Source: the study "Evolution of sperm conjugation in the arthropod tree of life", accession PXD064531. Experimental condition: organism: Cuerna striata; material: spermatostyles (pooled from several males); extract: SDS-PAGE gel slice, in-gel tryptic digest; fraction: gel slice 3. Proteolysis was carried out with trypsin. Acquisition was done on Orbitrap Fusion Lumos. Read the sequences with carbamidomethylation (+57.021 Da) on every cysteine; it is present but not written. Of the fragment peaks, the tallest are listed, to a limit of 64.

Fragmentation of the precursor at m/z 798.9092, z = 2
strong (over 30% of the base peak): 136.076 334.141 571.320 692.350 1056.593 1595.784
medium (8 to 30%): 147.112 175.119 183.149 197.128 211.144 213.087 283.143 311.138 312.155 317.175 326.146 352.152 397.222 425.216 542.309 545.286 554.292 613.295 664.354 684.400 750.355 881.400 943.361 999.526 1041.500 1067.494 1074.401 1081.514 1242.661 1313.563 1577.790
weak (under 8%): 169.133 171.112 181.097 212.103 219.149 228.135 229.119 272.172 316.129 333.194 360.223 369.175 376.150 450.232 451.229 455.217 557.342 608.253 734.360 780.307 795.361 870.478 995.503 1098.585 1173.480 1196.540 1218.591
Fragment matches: 147.112 [y1 +K], 360.223 [y3 +NV], 571.320 [y5 +PN], 684.400 [y6 +I], 870.478 [y7 +W], 999.526 [y8 +E], 1098.585 [y9 +V], 352.152 [b3 +STY], 554.292 [y5-NH3], 334.141 [b3-H2O], 326.146 [int PNN], 397.222 [int WIP], 425.216 [int PNNV], 136.076 [imm(Y)]
Candidates:
1) STYFVEWIPNNVK (99%)
Formula: C76H109N17O21; Calculated mass: 1595.7984 Da; Precursor mass error: +3.4 ppm; Share of listed intensity explained: 34%; Bonds covered: 8 of 12; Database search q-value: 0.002; Termini: one end was not made by the enzyme; Order taken from the database: S1-Y3, P9-N10, N11-V12